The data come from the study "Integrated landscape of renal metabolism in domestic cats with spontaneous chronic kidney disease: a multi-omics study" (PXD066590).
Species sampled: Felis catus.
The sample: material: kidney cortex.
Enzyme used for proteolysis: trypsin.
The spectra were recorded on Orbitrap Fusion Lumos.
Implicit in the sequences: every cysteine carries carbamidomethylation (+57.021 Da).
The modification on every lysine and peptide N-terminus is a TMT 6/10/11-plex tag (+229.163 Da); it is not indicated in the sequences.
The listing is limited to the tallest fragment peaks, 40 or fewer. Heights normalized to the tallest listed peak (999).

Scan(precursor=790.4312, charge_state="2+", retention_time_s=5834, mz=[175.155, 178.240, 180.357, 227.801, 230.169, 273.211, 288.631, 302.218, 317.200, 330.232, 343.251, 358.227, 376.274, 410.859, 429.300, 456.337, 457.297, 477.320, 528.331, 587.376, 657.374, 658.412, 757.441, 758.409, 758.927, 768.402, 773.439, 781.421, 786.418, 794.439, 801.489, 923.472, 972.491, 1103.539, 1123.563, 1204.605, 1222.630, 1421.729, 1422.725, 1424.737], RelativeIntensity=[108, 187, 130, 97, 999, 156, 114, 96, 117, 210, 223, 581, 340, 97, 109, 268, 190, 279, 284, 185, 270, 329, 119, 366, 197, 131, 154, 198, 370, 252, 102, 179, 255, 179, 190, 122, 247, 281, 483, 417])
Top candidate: QVAEEWMTK
Chance of being right: 0.99
Mods: only the fixed ones | Elemental formula: C65[13C]8H116N14[15N]2O20S | Calculated monoisotopic mass: 1578.8482 Da | Precursor error: -0.2 ppm | Bond coverage: 8 of 8 | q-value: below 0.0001 | Residues the ladder does not order: none
Identified fragments: 376.274 = y1 | 477.320 = y2 | 794.439 = y4 | 923.472 = y5 | 1123.563 = y7 | 1222.630 = y8 | 358.227 = b1 | 457.297 = b2 | 528.331 = b3 | 657.374 = b4 | 786.418 = b5 | 972.491 = b6 | 1103.539 = b7 | 768.402 = b5-H2O | 330.232 = a1 | 429.300 = a2 | 781.421 = p-H2O^2 | 230.169 = intact tag